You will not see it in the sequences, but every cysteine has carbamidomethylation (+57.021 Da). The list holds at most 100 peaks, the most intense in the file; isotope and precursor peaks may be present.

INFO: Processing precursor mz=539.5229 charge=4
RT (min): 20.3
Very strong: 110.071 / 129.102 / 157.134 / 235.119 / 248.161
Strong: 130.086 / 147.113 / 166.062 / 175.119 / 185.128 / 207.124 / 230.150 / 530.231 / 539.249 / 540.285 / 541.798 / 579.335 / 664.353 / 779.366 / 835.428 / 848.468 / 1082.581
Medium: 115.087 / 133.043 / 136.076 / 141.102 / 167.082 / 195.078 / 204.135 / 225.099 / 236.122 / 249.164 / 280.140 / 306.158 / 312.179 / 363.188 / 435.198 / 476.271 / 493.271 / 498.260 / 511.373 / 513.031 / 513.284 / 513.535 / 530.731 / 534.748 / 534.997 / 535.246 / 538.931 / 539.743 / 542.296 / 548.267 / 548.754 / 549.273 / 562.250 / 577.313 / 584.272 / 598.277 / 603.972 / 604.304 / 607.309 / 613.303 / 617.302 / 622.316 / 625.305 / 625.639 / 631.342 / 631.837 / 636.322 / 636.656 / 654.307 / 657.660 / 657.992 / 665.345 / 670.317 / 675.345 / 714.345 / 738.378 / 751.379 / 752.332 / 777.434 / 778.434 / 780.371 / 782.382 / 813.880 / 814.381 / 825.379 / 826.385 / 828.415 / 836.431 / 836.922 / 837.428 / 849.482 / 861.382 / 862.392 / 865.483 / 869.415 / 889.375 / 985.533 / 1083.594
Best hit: LAPHM[Oxidation]QNAGHPHALSTLDTK
Certainty: firm, 99%
Modified residues: oxidation on M5
Precursor neutral mass: 2154.062 Da
What each peak is: 110.071: Imm-H, 129.102: y1-18, 130.086: y1-17, 147.113: y1, 157.134: a2, 185.128: b2, 207.124: int(PH-28), 230.150: y2-18, 235.119: int(PH), 236.122: int(PH) isotope, 248.161: y2, 249.164: y2 isotope, 306.158: int(APH), 363.188: y3, 476.271: y4, 493.271: y9^2+, 541.798: y10^2+, 542.296: y10^2+ isotope, 548.267: b5-18, 549.273: b5-18 isotope, 577.313: y5, 625.305: y17^3+, 625.639: y17^3+ isotope, 654.307: b12^2+, 657.660: y18^3+, 657.992: y18^3+ isotope, 664.353: y6, 665.345: y13-18^2+, 670.317: b19^3+, 777.434: y7, 778.434: y7 isotope, 848.468: y8, 862.392: b8-17, 985.533: y9, 1082.581: y10

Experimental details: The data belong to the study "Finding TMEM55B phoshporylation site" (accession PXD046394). The sample analysed here came from Homo sapiens. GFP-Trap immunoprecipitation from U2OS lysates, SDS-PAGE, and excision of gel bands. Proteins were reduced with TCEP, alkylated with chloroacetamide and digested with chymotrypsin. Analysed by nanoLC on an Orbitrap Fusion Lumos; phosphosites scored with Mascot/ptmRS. Spectra were acquired by HCD fragmentation; the instrument was Orbitrap Fusion Lumos.